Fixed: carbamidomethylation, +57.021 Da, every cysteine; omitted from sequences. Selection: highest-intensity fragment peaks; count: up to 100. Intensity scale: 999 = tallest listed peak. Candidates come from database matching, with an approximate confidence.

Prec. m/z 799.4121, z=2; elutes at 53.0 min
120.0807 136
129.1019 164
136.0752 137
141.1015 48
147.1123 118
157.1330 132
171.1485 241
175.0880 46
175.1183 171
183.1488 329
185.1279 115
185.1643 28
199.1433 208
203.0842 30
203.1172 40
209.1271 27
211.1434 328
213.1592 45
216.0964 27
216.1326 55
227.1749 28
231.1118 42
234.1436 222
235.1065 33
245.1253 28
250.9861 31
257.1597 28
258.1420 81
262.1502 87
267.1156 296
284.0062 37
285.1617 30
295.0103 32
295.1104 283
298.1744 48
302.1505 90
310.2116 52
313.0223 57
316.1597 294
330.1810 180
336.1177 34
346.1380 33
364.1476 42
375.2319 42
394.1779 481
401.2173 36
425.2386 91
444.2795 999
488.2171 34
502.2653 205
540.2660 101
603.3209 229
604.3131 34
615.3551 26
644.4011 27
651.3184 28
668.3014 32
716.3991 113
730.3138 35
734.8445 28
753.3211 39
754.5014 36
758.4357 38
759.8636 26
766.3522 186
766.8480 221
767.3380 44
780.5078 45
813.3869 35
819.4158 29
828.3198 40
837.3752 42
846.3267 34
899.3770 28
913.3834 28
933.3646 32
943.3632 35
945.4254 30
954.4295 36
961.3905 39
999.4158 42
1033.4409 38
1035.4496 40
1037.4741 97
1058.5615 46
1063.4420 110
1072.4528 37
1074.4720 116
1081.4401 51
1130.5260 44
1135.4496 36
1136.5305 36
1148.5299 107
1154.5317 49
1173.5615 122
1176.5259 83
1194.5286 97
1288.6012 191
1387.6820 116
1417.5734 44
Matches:
1. PLVDDGGWNTVPISK 99%
Modifications: none | Calculated monoisotopic mass: 1596.8148 Da | Precursor error: -3.2 ppm | Bond coverage: 9 of 14 | Source protein: Eukaryotic translation initiation factor 4 gamma 1 (EIF4G1, Q04637) | Position in protein: 1045-1059 | Measured neutral mass: 1596.810 Da
Peak identities: 444.28 = y4 | 183.15 = a2 | 211.14 = b2 | 234.14 = y2 | 1288.60 = y12 | 129.10 = y1-H2O | 147.11 = y1 | 1387.68 = y13 | 540.27 = b5 | 1037.47 = b10-H2O | 425.24 = b4 | 216.13 = y2-H2O | 310.21 = b3 | 1154.53 = b11 | 298.17 = int(TVP) | 1058.56 = y10 | 758.44 = y7 | 1136.53 = b11-H2O | 954.43 = b9 | 644.40 = y6

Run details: The sample was taken from Homo sapiens. For these spectra the fragmentation method was HCD.